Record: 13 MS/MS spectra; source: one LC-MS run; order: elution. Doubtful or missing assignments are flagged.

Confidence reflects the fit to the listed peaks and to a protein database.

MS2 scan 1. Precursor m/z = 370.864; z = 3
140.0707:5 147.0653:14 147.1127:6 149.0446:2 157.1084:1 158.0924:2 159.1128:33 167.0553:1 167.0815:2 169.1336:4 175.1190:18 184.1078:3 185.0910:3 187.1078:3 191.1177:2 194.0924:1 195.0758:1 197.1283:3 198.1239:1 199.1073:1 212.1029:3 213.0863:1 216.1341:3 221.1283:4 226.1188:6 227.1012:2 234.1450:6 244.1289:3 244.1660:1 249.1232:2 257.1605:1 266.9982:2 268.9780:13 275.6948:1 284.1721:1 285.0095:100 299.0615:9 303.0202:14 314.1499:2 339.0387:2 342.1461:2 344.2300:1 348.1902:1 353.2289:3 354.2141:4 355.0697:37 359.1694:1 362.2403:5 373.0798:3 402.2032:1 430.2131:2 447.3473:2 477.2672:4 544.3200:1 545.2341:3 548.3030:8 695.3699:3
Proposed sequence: SVQTFADKSK
Posterior probability: 99%
Backbone bonds with an ion: 7 of 9
Protein match: F-actin-capping protein subunit beta (CAPZB, A0A9L0S1R2)
Measured neutral mass: 1109.570 Da
Assigned peaks:
159.1128: a2
548.3030: y5
234.1450: y2
147.1127: y1
362.2403: y3
477.2672: y4
695.3699: y6
216.1341: y2-H2O
187.1078: b2
348.1902: y6++
344.2300: y3-H2O

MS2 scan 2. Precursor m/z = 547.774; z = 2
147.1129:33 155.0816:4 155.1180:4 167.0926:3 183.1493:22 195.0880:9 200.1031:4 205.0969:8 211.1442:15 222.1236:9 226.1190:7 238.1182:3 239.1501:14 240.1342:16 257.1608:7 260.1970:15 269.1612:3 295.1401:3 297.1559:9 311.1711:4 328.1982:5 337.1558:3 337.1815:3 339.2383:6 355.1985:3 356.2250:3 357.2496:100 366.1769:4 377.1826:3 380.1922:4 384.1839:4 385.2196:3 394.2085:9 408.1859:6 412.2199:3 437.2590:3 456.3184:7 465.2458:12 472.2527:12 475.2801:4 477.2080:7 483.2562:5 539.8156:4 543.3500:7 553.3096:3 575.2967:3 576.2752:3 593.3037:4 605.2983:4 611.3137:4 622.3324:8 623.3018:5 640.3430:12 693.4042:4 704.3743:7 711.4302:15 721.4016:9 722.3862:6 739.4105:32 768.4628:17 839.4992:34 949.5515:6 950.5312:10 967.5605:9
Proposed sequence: HGPSLMPGGNK
Posterior probability: 90%
Backbone bonds with an ion: 3 of 10
Protein match: 6-phosphogluconate dehydrogenase, decarboxylating (PGD, A0A9L0TPP8)
Measured neutral mass: 1093.533 Da
Assigned peaks:
147.1129: y1
472.2527: y5
195.0880: b2
623.3018: b6
605.2983: b6-H2O
167.0926: a2
Looks chimeric with: KQAGPASVPLK/2 at m/z 548.33, with b2 257.1608, y2 260.1970, b3 328.1982, y3 357.2496, b4 385.2196, y4 456.3184, y5 543.3500, b6 553.3096, b7 640.3430, b8 739.4105, y8 768.4628, y9 839.4992, b10 949.5515, y10 967.5605

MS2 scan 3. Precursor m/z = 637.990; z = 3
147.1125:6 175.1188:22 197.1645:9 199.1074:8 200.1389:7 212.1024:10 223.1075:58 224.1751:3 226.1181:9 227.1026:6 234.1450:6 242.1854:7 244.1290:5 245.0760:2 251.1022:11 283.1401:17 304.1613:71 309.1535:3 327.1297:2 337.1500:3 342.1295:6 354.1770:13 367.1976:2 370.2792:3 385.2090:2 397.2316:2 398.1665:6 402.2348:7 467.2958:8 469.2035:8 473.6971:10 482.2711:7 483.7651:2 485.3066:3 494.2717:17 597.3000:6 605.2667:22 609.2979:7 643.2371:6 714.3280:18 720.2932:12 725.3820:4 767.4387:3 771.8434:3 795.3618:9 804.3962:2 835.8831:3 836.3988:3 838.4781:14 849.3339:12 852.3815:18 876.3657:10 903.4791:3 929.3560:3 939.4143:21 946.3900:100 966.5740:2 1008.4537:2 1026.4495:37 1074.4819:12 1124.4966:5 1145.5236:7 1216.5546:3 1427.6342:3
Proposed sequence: KIKDPNAAKPEDWDER
Posterior probability: 99%
Backbone bonds with an ion: 12 of 15
Measured neutral mass: 1910.948 Da
Assigned peaks:
946.3900: y7
304.1613: y2
605.2667: y4
175.1188: y1
714.3280: y12++
283.1401: int(PNA)
838.4781: b8
354.1770: int(PNAA)
1074.4819: y8
720.2932: y5
849.3339: y6
473.6971: y7++
212.1024: int(PN)
467.2958: b4-H2O
199.1074: int(PE-CO)
1145.5236: y9
242.1854: b2
482.2711: int(PNAAK)
200.1389: int(AK)
643.2371: int(PEDWD)
398.1665: int(DPNA)
342.1295: int(PED)
227.1026: int(PE)
244.1290: int(KD)
485.3066: b4
767.4387: b7
1216.5546: y10
835.8831: y14++
771.8434: y13++
224.1751: b2-H2O
929.3560: y7-NH3
370.2792: b3
966.5740: b9
245.0760: int(ED)
327.1297: int(DPN)

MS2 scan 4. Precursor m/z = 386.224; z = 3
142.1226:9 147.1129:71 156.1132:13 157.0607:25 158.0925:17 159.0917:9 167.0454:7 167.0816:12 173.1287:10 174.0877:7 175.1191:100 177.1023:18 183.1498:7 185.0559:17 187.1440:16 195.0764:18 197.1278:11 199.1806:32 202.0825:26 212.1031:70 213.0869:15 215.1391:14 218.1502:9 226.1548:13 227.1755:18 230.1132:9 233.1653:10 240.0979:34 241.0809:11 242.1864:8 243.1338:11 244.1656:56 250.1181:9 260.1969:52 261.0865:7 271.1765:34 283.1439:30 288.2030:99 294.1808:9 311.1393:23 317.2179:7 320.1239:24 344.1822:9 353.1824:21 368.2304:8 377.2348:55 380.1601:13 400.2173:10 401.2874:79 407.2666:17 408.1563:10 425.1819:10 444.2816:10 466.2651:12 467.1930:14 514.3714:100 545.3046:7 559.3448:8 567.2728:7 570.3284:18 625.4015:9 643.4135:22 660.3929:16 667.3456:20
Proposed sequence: VKGDVDVSLPK
Posterior probability: 60%
Alternative assignments: something unlisted (40%)
Measured neutral mass: 1155.650 Da
Assigned peaks:
147.1129: y1
244.1656: y2
226.1548: y2-H2O
444.2816: y4
400.2173: b4

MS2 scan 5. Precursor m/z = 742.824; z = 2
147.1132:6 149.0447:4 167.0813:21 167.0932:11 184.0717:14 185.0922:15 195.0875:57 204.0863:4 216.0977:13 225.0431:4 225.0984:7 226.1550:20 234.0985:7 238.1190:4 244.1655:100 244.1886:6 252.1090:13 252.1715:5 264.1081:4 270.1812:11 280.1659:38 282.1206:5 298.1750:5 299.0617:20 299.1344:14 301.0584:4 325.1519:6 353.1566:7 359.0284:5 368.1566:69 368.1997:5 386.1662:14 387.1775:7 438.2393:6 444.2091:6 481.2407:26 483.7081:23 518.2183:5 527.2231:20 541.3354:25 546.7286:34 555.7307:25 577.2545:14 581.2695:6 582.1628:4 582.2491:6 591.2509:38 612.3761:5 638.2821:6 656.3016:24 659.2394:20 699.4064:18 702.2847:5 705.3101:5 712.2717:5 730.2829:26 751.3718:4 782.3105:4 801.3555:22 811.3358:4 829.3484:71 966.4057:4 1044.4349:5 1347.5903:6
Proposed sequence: HGGYEDAVHSGALDG
Posterior probability: 99%
Backbone bonds with an ion: 11 of 14
Protein match: T-complex protein 1 subunit alpha (TCP1, A0A3Q2HLJ5)
Measured neutral mass: 1483.633 Da
Assigned peaks:
829.3484: b8
195.0875: b2
591.2509: b12++
546.7286: b11-H2O++
730.2829: b7
555.7307: b11++
656.3016: y7
483.7081: b9++
801.3555: a8
527.2231: b10++
659.2394: b6
216.0977: int(SGA)
252.1090: b3
167.0932: a2
353.1566: int(HSGA)
234.0985: b3-H2O
225.0984: int(HS)
1347.5903: y14
582.2491: b12-H2O++
638.2821: y7-H2O
282.1206: int(HSG)
705.3101: b14++
702.2847: a7
518.2183: b10-H2O++
712.2717: b7-H2O
966.4057: b9
811.3358: b8-H2O
264.1081: int(HSG-H2O)

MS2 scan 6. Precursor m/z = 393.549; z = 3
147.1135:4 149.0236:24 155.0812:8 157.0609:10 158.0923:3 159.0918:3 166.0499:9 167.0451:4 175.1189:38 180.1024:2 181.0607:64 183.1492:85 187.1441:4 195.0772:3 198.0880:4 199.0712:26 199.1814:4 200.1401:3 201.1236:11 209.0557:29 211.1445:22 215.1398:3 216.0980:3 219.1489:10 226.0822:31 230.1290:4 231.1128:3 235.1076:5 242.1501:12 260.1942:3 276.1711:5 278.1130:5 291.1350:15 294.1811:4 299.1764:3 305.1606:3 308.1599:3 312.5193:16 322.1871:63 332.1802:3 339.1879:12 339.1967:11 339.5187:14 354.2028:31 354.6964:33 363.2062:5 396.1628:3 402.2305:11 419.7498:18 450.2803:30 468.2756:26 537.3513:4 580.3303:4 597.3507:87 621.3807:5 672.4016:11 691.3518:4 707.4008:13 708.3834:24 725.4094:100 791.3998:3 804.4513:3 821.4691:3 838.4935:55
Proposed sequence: ENPLQFKFR
Posterior probability: 99%
Backbone bonds with an ion: 7 of 8
Measured neutral mass: 1177.625 Da
Assigned peaks:
725.4094: y5
597.3507: y4
183.1492: int(PL-CO)
322.1871: y2
838.4935: y6
175.1189: y1
354.6964: y5-NH3++
226.0822: b2-H2O
450.2803: y3
468.2756: y7++
708.3834: y5-NH3
211.1445: int(PL)
419.7498: y6++
312.5193: y7+++
242.1501: int(LQ)
276.1711: int(FK)
363.2062: y5++
216.0980: a2
299.1764: y4++
305.1606: y2-NH3
158.0923: y1-NH3
821.4691: y6-NH3

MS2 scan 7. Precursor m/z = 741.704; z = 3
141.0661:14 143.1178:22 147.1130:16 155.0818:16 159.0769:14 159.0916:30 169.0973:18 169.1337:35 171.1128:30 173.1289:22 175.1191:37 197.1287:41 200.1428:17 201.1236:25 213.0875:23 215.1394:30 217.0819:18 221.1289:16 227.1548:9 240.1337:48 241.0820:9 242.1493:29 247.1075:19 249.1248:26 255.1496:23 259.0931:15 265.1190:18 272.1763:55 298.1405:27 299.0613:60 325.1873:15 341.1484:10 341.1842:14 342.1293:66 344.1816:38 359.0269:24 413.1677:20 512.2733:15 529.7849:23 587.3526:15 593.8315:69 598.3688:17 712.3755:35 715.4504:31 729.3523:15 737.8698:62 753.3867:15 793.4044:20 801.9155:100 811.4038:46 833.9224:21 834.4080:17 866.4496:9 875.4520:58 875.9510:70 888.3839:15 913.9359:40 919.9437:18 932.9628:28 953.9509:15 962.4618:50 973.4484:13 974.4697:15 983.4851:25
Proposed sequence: GTVTDFPGFDERADAEVLRK
Posterior probability: 90%
Backbone bonds with an ion: 9 of 19
Protein match: Annexin (ANXA5, A0A3Q2I5B6)
Measured neutral mass: 2222.090 Da
Assigned peaks:
801.9155: y14++
875.9510: y15++ M+1
593.8315: y10++
875.4520: y15++
240.1337: b3-H2O
715.4504: y6
932.9628: y16++
983.4851: y17++
793.4044: y14-NH3++
200.1428: y3-NH3++
147.1130: y1
753.3867: y13++
141.0661: b2-H2O
341.1842: b4-H2O
159.0769: b2
866.4496: y15-H2O++

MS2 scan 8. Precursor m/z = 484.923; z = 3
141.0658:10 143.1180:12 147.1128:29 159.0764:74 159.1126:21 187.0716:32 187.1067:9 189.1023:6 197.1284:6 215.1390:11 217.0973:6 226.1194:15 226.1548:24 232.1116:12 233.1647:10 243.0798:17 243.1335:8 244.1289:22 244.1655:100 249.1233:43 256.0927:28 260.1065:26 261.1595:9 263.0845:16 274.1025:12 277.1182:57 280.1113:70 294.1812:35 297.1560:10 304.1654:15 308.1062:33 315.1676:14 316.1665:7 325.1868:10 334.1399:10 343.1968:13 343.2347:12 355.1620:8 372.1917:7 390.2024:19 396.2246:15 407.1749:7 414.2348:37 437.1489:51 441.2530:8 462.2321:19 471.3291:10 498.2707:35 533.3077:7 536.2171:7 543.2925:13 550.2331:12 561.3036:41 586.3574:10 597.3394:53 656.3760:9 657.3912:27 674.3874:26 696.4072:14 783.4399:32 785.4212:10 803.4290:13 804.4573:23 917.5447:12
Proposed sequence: VC(+57.02)FELFADKVPK
Posterior probability: 99%
Backbone bonds with an ion: 10 of 11
Protein match: Peptidyl-prolyl cis-trans isomerase (PPIA, F6X6A6)
Measured neutral mass: 1451.747 Da
Assigned peaks:
244.1655: y2
437.1489: int(C(+57.02)FE)
414.2348: int(ADKV)
147.1128: y1
657.3912: y6
260.1065: b2
226.1548: y2-H2O
804.4573: y7
390.2024: int(FEL)
462.2321: int(FADK)
315.1676: int(ADK)
343.1968: int(DKV)
232.1116: a2
550.2331: int(C(+57.02)FEL)
343.2347: y3
917.5447: y8
334.1399: int(FAD)
471.3291: y4
586.3574: y5
536.2171: b4
372.1917: int(FEL-H2O)
407.1749: b3
Looks chimeric with: DASVVGFFK/2 at m/z 485.26, with b2 187.0716, b3 274.1025, y2 294.1812, y3 441.2530, y4 498.2707, y5 597.3394, y6 696.4072, y7 783.4399

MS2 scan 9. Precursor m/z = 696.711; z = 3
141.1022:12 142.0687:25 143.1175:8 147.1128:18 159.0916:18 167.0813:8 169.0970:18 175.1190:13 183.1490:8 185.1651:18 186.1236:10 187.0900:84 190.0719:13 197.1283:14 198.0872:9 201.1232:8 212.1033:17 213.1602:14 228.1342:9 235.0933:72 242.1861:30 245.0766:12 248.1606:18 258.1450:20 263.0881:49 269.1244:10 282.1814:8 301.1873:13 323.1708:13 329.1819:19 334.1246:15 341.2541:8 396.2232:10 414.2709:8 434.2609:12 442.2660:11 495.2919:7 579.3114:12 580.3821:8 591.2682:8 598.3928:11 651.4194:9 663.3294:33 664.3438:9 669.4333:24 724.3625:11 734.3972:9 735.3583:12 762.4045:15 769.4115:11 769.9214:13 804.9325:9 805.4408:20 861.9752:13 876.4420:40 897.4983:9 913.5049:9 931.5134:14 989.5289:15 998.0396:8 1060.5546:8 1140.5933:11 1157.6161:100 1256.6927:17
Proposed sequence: MMASGILKVPAINVNDSVTK
Posterior probability: 99%
Backbone bonds with an ion: 13 of 19
Measured neutral mass: 2087.111 Da
Assigned peaks:
1157.6161: y11
235.0933: a2
263.0881: b2
876.4420: y8
663.3294: y6
242.1861: int(LK)
258.1450: int(SGI)
329.1819: int(ASGI)
147.1128: y1
248.1606: y2
169.0970: int(PA)
1256.6927: y12
334.1246: b3
762.4045: y7
989.5289: y9
931.5134: b9
197.1283: int(VP)
245.0766: b2-H2O
434.2609: y4
141.1022: int(PA-CO)
579.3114: y11++
1140.5933: y11-NH3
396.2232: int(PAIN)
228.1342: int(IN)
1060.5546: y10
201.1232: int(VT)
341.2541: int(LKV)
591.2682: b6
282.1814: int(PAI)
495.2919: int(PAINV)

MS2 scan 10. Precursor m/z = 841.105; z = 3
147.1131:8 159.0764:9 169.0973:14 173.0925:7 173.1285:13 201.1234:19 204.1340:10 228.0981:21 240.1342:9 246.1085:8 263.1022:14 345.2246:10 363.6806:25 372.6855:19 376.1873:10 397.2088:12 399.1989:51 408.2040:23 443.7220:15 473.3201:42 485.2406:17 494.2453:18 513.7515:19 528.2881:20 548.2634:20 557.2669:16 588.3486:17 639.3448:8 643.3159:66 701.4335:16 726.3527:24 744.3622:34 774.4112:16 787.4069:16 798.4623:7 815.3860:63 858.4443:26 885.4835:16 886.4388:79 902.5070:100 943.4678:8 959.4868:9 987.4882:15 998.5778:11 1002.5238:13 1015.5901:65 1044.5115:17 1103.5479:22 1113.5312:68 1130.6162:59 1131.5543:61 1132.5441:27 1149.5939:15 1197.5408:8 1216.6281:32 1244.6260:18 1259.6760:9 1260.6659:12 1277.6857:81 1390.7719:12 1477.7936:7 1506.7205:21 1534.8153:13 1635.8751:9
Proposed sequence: RGTGGVDTAATGSIFDISNLDRLGK
Posterior probability: 99%
Backbone bonds with an ion: 17 of 24
Protein match: Creatine kinase U-type, mitochondrial (CKMT1B, A0A9L0RPV2)
Measured neutral mass: 2520.293 Da
Assigned peaks:
902.5070: y8
1277.6857: y11
886.4388: b10
1113.5312: b13-H2O
643.3159: b7
1015.5901: y9
1131.5543: b13
1130.6162: y10
399.1989: b9-H2O++
473.3201: y4
744.3622: b8
1216.6281: a14
858.4443: a10
363.6806: b8-H2O++
726.3527: b8-H2O
408.2040: b9++
1103.5479: a13
228.0981: int(TGS-H2O)
1506.7205: b16
528.2881: b6
513.7515: b12-H2O++
372.6855: b8++
201.1234: int(SI)
494.2453: b11++
1244.6260: b14
485.2406: b11-H2O++
1044.5115: b12
588.3486: y5
557.2669: b13-H2O++
885.4835: y8-NH3
701.4335: y6
987.4882: b11
443.7220: b10++
263.1022: int(FD)
173.1285: int(SI-CO)
1534.8153: y14
1260.6659: y11-NH3
1390.7719: y12
204.1340: y2
376.1873: int(IFD)
959.4868: a11
1635.8751: y15
1259.6760: y11-H2O
159.0764: int(GT)
246.1085: int(TGS)
147.1131: y1
639.3448: y11++
173.0925: int(TA)
1477.7936: y13

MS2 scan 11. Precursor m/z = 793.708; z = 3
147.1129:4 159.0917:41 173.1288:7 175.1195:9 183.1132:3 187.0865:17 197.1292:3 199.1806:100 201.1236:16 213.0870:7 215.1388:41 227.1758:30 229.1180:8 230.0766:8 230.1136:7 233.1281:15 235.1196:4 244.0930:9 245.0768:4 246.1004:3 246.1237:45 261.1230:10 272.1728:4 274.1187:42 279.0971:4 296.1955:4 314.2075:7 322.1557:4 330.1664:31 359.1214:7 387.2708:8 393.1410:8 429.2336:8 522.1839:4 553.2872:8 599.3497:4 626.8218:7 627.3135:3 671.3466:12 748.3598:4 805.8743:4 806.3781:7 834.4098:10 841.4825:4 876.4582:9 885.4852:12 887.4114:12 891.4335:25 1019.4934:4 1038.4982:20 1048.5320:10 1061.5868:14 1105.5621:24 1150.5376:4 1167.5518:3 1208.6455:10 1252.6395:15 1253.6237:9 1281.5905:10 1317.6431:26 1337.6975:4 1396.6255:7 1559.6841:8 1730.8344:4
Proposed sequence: DSPYMAFIHPATGDYNPDLVR
Posterior probability: 90%
Backbone bonds with an ion: 5 of 20
Protein match: Filamin B (FLNB, A0A5F5PVA4)
Measured neutral mass: 2378.102 Da
Assigned peaks:
1317.6431: y12
175.1195: y1
876.4582: y7
387.2708: y3
599.3497: y5

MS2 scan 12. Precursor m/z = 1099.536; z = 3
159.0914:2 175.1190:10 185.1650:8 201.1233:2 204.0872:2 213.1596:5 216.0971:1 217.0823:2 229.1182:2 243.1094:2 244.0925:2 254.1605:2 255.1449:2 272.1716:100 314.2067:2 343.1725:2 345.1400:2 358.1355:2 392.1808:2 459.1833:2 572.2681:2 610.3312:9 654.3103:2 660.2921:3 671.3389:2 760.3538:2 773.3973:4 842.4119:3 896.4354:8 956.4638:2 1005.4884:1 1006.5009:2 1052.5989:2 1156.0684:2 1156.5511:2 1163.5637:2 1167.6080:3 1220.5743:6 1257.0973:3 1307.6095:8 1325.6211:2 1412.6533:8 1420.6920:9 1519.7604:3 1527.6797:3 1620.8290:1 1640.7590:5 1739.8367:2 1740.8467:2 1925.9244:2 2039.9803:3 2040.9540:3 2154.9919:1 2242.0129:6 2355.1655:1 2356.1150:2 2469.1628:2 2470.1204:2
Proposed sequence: LVTDQNISDNWVIDSGAVSDWNVGRAPDPR
Posterior probability: 90%
Backbone bonds with an ion: 10 of 29
Protein match: Low molecular weight phosphotyrosine protein phosphatase (ACP1, A0A9L0RIJ8)
Measured neutral mass: 3295.586 Da
Assigned peaks:
272.1716: y2
175.1190: y1
185.1650: a2
213.1596: b2
842.4119: y16++
1257.0973: y23++
1167.6080: y10
671.3389: b6
459.1833: int(TDQN)
345.1400: int(TDQ)
255.1449: y2-NH3
201.1233: int(VT)
1740.8467: b16-H2O M+1
244.0925: int(DQ)
229.1182: int(ID)
254.1605: y2-H2O
217.0823: int(TD)
243.1094: int(QN)
956.4638: y18++
314.2067: b3
1739.8367: b16-H2O
654.3103: b6-NH3
358.1355: int(DQN)
159.0914: imm. W
1156.0684: y21++
216.0971: int(SGA)

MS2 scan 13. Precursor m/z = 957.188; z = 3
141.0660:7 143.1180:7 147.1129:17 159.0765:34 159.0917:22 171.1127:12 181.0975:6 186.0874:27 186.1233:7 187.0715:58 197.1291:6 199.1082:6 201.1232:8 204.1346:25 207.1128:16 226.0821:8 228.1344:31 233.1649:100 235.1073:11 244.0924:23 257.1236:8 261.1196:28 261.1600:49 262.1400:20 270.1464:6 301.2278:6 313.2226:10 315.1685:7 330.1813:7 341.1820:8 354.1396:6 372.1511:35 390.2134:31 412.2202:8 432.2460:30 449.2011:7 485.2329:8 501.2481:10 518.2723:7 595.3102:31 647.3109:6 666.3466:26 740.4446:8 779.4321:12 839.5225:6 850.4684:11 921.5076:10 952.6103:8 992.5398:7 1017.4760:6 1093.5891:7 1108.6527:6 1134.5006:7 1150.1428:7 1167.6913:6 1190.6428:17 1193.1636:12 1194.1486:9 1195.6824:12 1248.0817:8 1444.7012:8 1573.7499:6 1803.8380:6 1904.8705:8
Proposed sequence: DAGQISGLNVLRVINEPTAAALAYGLDK
Posterior probability: 99%
Backbone bonds with an ion: 15 of 27
Measured neutral mass: 2868.542 Da
Assigned peaks:
187.0715: b2
372.1511: b4
159.0765: a2
228.1344: int(LN)
595.3102: y5
432.2460: y4
186.0874: int(GQ)
666.3466: y6
244.0924: b3
262.1400: y2
147.1129: y1
1190.6428: y12
207.1128: int(AY-CO)
171.1127: int(GL)
779.4321: y7
1193.1636: y23++
235.1073: int(AY)
850.4684: y8
921.5076: y9
412.2202: int(PTAAA)
257.1236: int(AGQ)
485.2329: b5
226.0821: b3-H2O
201.1232: int(IS)
341.1820: int(PTAA)
315.1685: int(TAAA)
992.5398: y10
143.1180: int(GL-CO)
1093.5891: y11
449.2011: int(YGLD)
270.1464: int(PTA)
199.1082: int(PT)
181.0975: int(PT-H2O)
354.1396: b4-H2O

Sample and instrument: The sample was obtained from Equus caballus. Proteins were proteolysed with trypsin. Acquired with HCD fragmentation.